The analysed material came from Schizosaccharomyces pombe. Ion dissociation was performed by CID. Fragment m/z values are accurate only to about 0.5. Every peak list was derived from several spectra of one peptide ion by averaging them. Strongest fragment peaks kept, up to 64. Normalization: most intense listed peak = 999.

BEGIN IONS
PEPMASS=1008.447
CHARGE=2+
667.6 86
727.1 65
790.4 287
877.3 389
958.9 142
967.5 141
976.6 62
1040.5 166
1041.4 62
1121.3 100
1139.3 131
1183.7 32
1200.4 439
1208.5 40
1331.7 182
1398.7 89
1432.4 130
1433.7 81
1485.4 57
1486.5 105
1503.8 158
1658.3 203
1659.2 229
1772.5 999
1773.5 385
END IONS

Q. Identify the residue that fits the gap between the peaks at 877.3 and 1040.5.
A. The residue mass of tyrosine (Y) is 163.1, which matches the gap of 163.2.

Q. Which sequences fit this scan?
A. AGGVVEATMC[+57.0215]YSGDM[+15.9949]LNPK (confident)

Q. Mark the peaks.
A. {"1772.5": "b17", "1200.4": "y10", "877.3": "y8", "1773.5": "b17+i", "790.4": "y7", "1331.7": "y11", "1040.5": "y9", "1503.8": "y13", "1139.3": "b11", "1432.4": "y12", "1486.5": "y13-NH3", "1121.3": "b11-H2O", "1398.7": "b14", "1041.4": "y9+i", "976.6": "b10", "1485.4": "y13-H2O", "1208.5": "b12-H2O"}

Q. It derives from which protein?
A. Pyruvate carboxylase (pyr1, Q9UUE1), residues 703 to 721.

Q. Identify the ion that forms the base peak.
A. At m/z 1772.5: b17, corresponding to the first 17 residues (AGGVVEATMCYSGDMLN), charge 1+.